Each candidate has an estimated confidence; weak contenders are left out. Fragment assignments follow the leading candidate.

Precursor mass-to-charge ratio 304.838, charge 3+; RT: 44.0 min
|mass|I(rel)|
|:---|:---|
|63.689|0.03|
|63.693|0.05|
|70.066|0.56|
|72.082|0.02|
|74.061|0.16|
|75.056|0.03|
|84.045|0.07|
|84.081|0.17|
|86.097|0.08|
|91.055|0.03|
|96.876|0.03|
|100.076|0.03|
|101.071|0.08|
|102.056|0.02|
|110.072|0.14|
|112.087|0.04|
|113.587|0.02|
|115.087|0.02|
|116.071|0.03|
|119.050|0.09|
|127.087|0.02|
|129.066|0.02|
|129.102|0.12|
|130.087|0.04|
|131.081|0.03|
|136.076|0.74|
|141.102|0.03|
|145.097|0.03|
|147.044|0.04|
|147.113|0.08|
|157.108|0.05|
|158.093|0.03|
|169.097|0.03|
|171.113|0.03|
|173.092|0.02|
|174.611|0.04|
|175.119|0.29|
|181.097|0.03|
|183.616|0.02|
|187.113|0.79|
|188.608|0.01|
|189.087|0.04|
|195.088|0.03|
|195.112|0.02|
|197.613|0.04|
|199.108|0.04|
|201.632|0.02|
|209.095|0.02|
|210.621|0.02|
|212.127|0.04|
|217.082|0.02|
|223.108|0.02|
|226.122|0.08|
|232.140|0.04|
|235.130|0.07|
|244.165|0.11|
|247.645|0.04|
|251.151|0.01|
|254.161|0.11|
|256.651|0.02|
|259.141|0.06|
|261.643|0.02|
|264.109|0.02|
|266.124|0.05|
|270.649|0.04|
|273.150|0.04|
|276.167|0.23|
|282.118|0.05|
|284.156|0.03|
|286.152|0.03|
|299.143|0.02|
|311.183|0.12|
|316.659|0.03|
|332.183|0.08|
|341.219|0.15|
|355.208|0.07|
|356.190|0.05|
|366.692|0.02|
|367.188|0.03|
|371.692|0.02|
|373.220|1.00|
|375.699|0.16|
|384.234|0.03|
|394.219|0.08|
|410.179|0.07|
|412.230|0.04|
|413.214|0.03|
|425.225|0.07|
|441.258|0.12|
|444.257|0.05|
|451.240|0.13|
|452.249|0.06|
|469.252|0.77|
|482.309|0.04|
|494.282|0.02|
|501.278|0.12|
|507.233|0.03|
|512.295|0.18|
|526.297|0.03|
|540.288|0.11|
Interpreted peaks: 373.220 y3; 187.113 y3++; 469.252 b5; 70.066 immonium P; 175.119 y1; 276.167 y2; 512.295 a6; 74.061 immonium T; 451.240 b5-H2O; 311.183 b3; 501.278 y5; 441.258 a5; 254.161 b2; 540.288 b6; 226.122 b5-H2O++; 101.071 internal-GA-CO; 394.219 b4-H2O; 235.130 b5++; 355.208 y3-H2O; 259.141 y2-NH3; 444.257 y4; 356.190 y3-NH3; 157.108 y1-H2O; 412.230 b4; 270.649 b6++; 199.108 internal-PT; 112.087 immonium R-NH3; 197.613 b4-H2O++; 181.097 internal-PT-H2O; 158.093 y1-NH3; 141.102 internal-AP-CO; 171.113 internal-PT-CO; 384.234 a4; 169.097 internal-AP; 129.066 internal-GA; 261.643 b6-H2O++
Peptide matches:
1. RPGTGAPTR [99%]
Mods: none
Chemical formula: C37H65N15O12
Matched intensity: 61%
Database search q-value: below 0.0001
Residues whose order the peaks leave open: R1-P2

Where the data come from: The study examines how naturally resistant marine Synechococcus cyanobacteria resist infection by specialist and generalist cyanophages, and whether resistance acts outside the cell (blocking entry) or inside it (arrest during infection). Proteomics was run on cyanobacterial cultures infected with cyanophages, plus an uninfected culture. Sample conditions: organism: Synechococcus; treatment: cyanophage infection. Cleavage enzyme: trypsin. Recorded with HCD fragmentation (instrument: Q Exactive).